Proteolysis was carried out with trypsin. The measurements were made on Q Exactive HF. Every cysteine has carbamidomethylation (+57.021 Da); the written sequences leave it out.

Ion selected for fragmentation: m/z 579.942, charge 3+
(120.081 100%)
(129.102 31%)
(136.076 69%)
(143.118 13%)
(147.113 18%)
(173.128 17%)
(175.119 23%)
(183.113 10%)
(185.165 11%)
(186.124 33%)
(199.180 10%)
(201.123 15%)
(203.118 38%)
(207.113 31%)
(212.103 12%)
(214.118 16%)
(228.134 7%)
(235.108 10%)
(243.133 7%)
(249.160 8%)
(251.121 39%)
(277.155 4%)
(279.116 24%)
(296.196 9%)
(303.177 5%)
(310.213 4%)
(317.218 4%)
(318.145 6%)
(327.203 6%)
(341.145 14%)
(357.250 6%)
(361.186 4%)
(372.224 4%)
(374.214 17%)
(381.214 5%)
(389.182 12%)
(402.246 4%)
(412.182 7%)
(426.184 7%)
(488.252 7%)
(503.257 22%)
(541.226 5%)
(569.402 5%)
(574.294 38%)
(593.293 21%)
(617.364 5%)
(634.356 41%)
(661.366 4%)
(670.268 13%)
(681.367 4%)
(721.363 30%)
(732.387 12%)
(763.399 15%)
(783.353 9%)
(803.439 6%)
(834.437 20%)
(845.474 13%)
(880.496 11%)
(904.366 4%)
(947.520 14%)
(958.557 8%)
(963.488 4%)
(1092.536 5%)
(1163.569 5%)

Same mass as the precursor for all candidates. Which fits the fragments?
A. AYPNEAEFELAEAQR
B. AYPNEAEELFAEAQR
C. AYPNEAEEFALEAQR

B

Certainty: near certain, 99%
Fragment assignments:
120.081  imm(F)
136.076  imm(Y)
175.119  y1
207.113  a2
235.108  b2
303.177  y2
341.145  internal PNE
361.186  y6(2+)
374.214  y3
412.182  internal PNEA
503.257  y4
541.226  internal PNEAE
574.294  y5
670.268  internal PNEAEE
721.363  y6
904.366  b8
963.488  y8
1092.536  y9
1163.569  y10